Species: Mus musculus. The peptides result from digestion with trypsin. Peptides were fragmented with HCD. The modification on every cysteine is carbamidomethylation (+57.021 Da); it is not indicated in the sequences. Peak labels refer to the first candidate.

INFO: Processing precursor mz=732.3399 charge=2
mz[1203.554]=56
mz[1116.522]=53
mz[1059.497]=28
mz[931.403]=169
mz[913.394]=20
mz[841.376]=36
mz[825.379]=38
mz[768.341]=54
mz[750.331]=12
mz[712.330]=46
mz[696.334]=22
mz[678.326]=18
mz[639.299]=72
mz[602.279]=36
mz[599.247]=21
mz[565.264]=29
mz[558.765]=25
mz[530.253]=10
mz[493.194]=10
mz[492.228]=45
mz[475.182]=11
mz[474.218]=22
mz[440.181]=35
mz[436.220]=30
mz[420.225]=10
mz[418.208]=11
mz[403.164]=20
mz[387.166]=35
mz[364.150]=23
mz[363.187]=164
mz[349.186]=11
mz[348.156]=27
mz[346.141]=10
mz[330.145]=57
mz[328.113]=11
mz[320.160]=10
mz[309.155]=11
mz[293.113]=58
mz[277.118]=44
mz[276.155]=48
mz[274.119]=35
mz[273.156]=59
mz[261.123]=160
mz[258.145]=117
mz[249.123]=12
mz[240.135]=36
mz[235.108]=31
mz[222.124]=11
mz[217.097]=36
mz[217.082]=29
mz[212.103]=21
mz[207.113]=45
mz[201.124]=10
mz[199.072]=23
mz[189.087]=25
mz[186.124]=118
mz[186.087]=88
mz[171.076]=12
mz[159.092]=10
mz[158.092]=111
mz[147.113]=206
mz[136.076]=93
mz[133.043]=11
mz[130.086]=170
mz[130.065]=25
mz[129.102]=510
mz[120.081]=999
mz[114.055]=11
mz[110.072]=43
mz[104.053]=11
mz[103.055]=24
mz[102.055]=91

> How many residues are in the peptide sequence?
Length: 12 residues.

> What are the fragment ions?
y1 +K at 147.113, y2 +E at 276.155, y3 +S at 363.187, y4 +E at 492.228, y5 +F at 639.299, y6 +E at 768.341, y7 +Y at 931.403, y8 +K at 1059.497, y8²⁺ at 530.253, y9 +G at 1116.522, y9²⁺ at 558.765, y10 +S at 1203.554, y10²⁺ at 602.279, b1 +(+42.01)-A at 114.055, b2 +F at 261.123, b3 +S at 348.156, b6 +GKY at 696.334, b7 +E at 825.379, y1-H2O at 129.102, y1-NH3 at 130.086, y2-H2O at 258.145, y4-H2O at 474.218, y6-H2O at 750.331, y7-H2O at 913.394, b3-H2O at 330.145, b4-H2O at 387.166, b6-H2O at 678.326, a3 at 320.160, int. GK at 186.124, int. ES-CO at 189.087, int. ES-H2O at 199.072, int. FS-CO at 207.113, int. ES at 217.082, int. FS-H2O at 217.097, int. FS at 235.108, int. EF-CO at 249.123, int. SGK at 273.156, int. EF at 277.118, int. YE at 293.113, int. FES-H2O at 346.141, int. GKY at 349.186, int. FES at 364.150, int. FSGK at 420.225, int. SGKY at 436.220, int. YEF at 440.181, int. EFES at 493.194, imm E at 102.055, imm F at 120.081, imm Y at 136.076

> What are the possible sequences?
(+42.01)-AFSGKYEFESEK
Certainty: high

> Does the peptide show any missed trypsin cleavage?
missed=1; after K5.